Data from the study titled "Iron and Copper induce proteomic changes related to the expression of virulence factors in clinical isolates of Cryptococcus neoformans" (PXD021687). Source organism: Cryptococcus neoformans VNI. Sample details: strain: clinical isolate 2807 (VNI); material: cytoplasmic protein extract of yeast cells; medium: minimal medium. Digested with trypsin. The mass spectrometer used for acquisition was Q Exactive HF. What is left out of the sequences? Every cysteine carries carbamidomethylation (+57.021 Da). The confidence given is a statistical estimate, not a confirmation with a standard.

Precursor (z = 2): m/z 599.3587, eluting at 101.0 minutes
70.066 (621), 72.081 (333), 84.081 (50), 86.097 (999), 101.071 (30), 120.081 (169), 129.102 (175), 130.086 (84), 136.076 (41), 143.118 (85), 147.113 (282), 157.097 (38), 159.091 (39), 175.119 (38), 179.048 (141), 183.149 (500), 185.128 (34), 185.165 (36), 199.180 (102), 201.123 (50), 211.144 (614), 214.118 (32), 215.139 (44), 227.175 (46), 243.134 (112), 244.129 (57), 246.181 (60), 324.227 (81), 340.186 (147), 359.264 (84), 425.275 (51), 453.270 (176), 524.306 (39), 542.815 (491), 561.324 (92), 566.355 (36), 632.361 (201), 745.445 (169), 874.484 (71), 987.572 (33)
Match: LPLELASDLVK
Conf.: 99%
Close rivals: -
Modified residues: none; Monoisotopic mass: 1196.7016 Da; Explained intensity: 86%; Cleavages seen: 9 of 10; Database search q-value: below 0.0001; From protein: VWFA domain-containing protein (CNAG_02585, J9VI43); Position in protein: 250-260; Precursor neutral mass: 1196.703 Da
Assigned peaks: 70.066 is P immonium, 72.081 is V immonium, 84.081 is K-NH3 immonium, 86.097 is L/I immonium, 129.102 is y1-H2O, 130.086 is y1-NH3, 147.113 is y1, 183.149 is a2, 185.128 is int(LA), 211.144 is b2, 215.139 is int(LE-CO), 243.134 is int(LE), 246.181 is y2, 324.227 is b3, 340.186 is int(PLE), 359.264 is y3, 425.275 is a4, 453.270 is b4, 524.306 is int(PLELA), 542.815 is y10(2+), 561.324 is y5, 566.355 is b5, 632.361 is y6, 745.445 is y7, 874.484 is y8, 987.572 is y9